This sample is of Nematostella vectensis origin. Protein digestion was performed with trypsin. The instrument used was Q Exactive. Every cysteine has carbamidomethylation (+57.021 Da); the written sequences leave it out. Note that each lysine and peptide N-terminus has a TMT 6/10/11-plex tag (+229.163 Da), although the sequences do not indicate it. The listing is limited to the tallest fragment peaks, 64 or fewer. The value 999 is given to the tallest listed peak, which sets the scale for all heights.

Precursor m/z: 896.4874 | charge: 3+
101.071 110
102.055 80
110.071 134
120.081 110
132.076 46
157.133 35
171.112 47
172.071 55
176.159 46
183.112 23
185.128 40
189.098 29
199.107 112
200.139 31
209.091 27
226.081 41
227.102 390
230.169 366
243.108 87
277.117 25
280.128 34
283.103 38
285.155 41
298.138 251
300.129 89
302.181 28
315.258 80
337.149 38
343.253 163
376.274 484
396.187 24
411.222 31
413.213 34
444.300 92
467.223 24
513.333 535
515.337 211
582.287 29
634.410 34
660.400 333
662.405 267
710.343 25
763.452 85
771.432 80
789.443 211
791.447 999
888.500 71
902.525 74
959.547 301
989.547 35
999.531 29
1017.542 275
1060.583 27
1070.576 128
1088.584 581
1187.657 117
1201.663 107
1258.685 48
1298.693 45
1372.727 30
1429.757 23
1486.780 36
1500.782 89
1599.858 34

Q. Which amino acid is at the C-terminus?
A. K = lysine.

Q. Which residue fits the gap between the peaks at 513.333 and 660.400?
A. The gap amounts to 147.067; the matching residue is phenylalanine (F) at residue mass 147.068.

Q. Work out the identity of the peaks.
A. Q immonium (101.071) | E immonium (102.055) | H immonium (110.071) | F immonium (120.081) | int. AL-CO (157.133) | int. LG (171.112) | int. GN (172.071) | int. AL (185.128) | int. EP-CO (199.107) | int. EP-H2O (209.091) | int. EP (227.102) | tag ion (230.169) | int. NQ (243.108) | int. FE (277.117) | int. PEA-H2O (280.128) | int. LGN (285.155) | int. PEA (298.138) | int. GNQ (300.129) | a1 (315.258) | b1 (343.253) | y1 (376.274) | int. PEAL (411.222) | int. LGNQ (413.213) | b2 (444.300) | y2 (513.333) | b3 (515.337) | int. PEALGN (582.287) | a4 (634.410) | y3 (660.400) | b4 (662.405) | a5 (763.452) | y4-H2O (771.432) | y4 (789.443) | b5 (791.447) | b6 (888.500) | y5 (902.525) | y6 (959.547) | a7 (989.547) | b7-H2O (999.531) | b7 (1017.542) | a8 (1060.583) | b8-H2O (1070.576) | b8 (1088.584) | y8 (1187.657) | b9 (1201.663) | b10 (1258.685) | y9-NH3 (1298.693) | b11 (1372.727) | y10 (1429.757) | y11 (1486.780) | b12 (1500.782) | b13 (1599.858)

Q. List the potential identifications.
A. ITAFEPEALGNQVEGLEFHK
Certainty: 0.99

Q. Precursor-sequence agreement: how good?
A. A theoretical m/z of 896.4863 puts the error at +1.2 ppm.

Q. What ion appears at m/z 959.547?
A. What appears at m/z 959.547 is y6, namely the last 6 residues (GLEFHK), charge 1+.

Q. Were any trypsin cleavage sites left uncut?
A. It has none.